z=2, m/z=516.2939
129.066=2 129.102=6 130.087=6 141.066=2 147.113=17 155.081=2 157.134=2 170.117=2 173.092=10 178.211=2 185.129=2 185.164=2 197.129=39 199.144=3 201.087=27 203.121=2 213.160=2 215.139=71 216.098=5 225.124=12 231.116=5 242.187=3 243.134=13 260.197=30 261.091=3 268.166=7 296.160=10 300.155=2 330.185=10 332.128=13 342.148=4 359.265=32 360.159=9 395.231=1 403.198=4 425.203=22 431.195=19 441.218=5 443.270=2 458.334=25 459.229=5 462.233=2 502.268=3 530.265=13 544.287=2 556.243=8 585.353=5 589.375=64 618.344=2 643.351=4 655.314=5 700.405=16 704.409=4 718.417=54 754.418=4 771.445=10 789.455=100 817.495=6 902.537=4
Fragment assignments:
y1+ +K: 147.113
y2+ +L: 260.197
y3+ +V: 359.265
y4+ +V: 458.334
y5+ +M: 589.375
y6+ +E: 718.417
y7+ +A: 789.455
y7++: 395.231
y8+ +L: 902.537
b2+ +EL: 243.134
y1-H2O+: 129.102
y1-NH3+: 130.087
y2-H2O+: 242.187
y6-H2O+: 700.405
y7-H2O+: 771.445
b2-H2O+: 225.124
b3-H2O+: 296.160
b4-H2O+: 425.203
b5-H2O+: 556.243
b6-H2O+: 655.314
a2+: 215.139
internal-LA-CO: 157.134
internal-AE-CO: 173.092
internal-LA: 185.129
internal-VL-CO: 185.164
internal-VV: 199.144
internal-AE: 201.087
internal-MV-CO: 203.121
internal-VL: 213.160
internal-MV: 231.116
internal-EM: 261.091
internal-MVV: 330.185
internal-AEM: 332.128
internal-EMV-H2O: 342.148
internal-EMV: 360.159
internal-AEMV: 431.195
internal-MVVL: 443.270
internal-EMVV: 459.229
Assignment: ELAEMVVLK [0.99]
Modifications: none | Molecular formula: C46H82N10O14S | Calculated mass: 1030.5733 Da | Matched intensity: 84% | Cleavages seen: 8 of 8 | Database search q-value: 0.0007 | Order taken from the database: none

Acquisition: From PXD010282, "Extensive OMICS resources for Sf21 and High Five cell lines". The study covers Spodoptera frugiperda and Trichoplusia ni. Digest: trypsin. Note that fragments of known charge are reported as if singly charged.